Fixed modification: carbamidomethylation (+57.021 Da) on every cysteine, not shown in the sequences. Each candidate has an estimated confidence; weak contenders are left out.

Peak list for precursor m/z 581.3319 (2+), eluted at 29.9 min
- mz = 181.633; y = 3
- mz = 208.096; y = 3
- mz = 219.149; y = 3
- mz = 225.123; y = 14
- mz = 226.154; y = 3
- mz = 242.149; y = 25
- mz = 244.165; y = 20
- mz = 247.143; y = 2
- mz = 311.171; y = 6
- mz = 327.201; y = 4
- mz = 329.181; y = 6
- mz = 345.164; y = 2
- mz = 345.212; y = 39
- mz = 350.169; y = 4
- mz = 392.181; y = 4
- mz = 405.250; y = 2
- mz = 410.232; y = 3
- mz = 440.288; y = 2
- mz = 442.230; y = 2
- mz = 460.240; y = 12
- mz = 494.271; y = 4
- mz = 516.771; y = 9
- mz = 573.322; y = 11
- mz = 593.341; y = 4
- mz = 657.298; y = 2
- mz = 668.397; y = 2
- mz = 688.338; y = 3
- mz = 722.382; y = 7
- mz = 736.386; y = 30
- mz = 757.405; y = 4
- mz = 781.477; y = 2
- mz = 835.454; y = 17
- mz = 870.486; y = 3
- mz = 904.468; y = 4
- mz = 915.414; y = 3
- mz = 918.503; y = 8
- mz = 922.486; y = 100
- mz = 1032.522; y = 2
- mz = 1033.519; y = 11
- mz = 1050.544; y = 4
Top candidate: VGSHLVEPVPK (0.70)
Explained peaks: 226.15 [y2-H2O], 244.17 [y2], 440.29 [y4], 494.27 [b5], 593.34 [b6], 668.40 [y6], 722.38 [b7], 781.48 [y7], 918.50 [b9]

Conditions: The sample derives from Saccharomyces cerevisiae. The study asks which proteins, especially retromer cargoes, accumulate in the vacuole when the retromer subunit Vps35 is missing. Vacuoles were isolated from wild-type and vps35 deletion budding yeast grown to stationary phase and compared by label-free proteomics. Conditions of this sample: strain: BY4741; material: isolated vacuoles; genotype: wild type; time: stationary phase. Proteolytic enzyme: trypsin. Instrument: Orbitrap Eclipse; fragmentation: HCD.